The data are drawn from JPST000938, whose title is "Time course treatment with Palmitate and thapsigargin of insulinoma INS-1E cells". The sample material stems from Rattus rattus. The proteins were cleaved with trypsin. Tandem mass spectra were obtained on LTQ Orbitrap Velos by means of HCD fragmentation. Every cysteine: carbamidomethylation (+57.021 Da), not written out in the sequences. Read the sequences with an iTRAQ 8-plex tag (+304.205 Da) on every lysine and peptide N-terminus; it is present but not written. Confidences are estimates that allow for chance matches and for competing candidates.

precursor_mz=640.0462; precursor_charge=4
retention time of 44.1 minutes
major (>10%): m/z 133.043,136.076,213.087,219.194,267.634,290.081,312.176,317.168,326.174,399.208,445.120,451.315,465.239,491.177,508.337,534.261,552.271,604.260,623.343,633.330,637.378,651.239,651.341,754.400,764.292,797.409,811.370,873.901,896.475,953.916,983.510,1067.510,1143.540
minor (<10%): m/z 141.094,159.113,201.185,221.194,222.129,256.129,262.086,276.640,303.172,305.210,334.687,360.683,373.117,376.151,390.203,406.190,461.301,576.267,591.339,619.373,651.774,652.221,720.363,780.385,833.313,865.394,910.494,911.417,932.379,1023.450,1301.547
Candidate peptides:
1. CSVCPDYDLCSVCEGK - 99%
Chemical formula: C91[13C]14H169N27[15N]2O36S4
Calculated mass: 2556.1578 Da
Error: -0.8 ppm
Protein: Sequestosome-1 (Sqstm1, O08623)
Order taken from the database: P5-D6, Y7-D8
Ion assignments: 133.043 -> imm. C(cam); 136.076 -> imm. Y; 213.087 -> internal-PD; 262.086 -> internal-CE-28; 290.081 -> internal-CE; 305.210 -> tag ion; 373.117 -> internal-CPD; 376.151 -> internal-PDY; 390.203 -> y4-18^2; 399.208 -> y4^2; 451.315 -> y1; 465.239 -> b1; 491.177 -> internal-PDYD; 508.337 -> y2; 534.261 -> b2-18; 552.271 -> b2; 604.260 -> internal-PDYDL; 619.373 -> y3-18; 623.343 -> a3; 633.330 -> b3-18; 637.378 -> y3; 651.341 -> b3; 764.292 -> internal-PDYDLC; 780.385 -> y4-17; 797.409 -> y4; 811.370 -> b4; 865.394 -> y12-17^2; 873.901 -> y12^2; 896.475 -> y5; 953.916 -> y13^2; 983.510 -> y6; 1023.450 -> b6; 1143.540 -> y7; 1301.547 -> b8